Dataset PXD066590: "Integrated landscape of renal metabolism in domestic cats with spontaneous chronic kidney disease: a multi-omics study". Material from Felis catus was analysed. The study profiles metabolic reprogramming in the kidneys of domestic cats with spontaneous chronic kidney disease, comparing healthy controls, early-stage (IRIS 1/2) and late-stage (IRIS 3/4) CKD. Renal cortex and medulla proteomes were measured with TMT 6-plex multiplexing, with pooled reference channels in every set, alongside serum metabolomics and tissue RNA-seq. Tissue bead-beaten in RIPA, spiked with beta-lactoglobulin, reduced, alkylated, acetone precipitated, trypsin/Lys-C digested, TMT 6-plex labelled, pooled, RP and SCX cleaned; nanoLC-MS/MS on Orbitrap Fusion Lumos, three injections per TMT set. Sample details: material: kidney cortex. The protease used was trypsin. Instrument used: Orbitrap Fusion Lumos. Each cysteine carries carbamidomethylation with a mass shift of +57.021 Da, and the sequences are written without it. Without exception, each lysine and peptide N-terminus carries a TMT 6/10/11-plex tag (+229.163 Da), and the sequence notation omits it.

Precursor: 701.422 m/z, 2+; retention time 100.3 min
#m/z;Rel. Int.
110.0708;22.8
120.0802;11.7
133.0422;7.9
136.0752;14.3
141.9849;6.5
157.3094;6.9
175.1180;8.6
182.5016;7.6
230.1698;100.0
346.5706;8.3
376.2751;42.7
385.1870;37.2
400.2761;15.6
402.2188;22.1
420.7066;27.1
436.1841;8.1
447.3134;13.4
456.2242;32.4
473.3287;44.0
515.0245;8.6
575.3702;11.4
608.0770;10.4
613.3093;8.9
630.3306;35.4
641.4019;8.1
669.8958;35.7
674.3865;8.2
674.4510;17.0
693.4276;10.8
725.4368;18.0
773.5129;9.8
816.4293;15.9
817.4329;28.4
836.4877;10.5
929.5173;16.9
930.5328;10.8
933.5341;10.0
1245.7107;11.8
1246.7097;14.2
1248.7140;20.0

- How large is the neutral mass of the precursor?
  Taking the proton mass 1.00728 off the m/z and then multiplying by 2 gives 1400.829 Da.

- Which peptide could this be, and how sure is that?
  GDIDVSLPK
P(correct): 99%

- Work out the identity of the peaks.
  intact tag 230.1698
y1 376.2751
b2 402.2188
y2 473.3287
b4 630.3306
b6 816.4293
b7 929.5173
b7 M+1 930.5328

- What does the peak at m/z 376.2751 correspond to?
  The identity of the m/z 376.2751 peak is y1: the last residue (K), charge 1+.

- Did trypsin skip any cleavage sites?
  Zero missed sites.